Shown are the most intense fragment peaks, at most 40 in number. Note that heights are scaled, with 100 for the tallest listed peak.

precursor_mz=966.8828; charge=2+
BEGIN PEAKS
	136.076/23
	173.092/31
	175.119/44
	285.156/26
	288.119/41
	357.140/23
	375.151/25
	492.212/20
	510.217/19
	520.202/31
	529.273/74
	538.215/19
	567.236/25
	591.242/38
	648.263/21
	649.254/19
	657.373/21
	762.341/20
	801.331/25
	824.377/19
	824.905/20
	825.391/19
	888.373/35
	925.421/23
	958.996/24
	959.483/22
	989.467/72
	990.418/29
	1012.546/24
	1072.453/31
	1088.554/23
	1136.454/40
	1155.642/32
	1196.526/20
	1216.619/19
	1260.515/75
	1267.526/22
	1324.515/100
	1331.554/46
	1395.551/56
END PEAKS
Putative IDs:
  TADSYAGMM(+15.99)TSSFNMM(+15.99)R, 50%
  TADSYAGMM(+15.99)TSSFNM(+15.99)MR, 45%
The fragments leave the site open.
Observed mass: 1931.751 Da
Peak identities, taking the likeliest candidate: 136.076 = imm(Y), 173.092 = b2, 175.119 = y1, 288.119 = b3, 357.140 = b4-H2O, 375.151 = b4, 510.217 = a5, 520.202 = b5-H2O, 538.215 = b5, 567.236 = y4, 591.242 = b6-H2O, 648.263 = b7-H2O, 801.331 = y6, 824.377 = y7-CH4SO, 888.373 = y7, 925.421 = y8-CH4SO, 1072.453 = y9-CH4SO, 1136.454 = y9, 1260.515 = y11-CH4SO, 1324.515 = y11, 1331.554 = y12-CH4SO, 1395.551 = y12

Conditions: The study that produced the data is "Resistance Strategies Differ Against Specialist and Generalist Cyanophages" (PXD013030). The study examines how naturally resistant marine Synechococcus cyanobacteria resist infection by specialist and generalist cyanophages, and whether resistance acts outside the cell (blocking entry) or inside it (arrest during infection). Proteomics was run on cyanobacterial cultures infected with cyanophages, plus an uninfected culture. The peptides result from digestion with trypsin. The mass spectrometer used was Q Exactive, with HCD as the fragmentation method.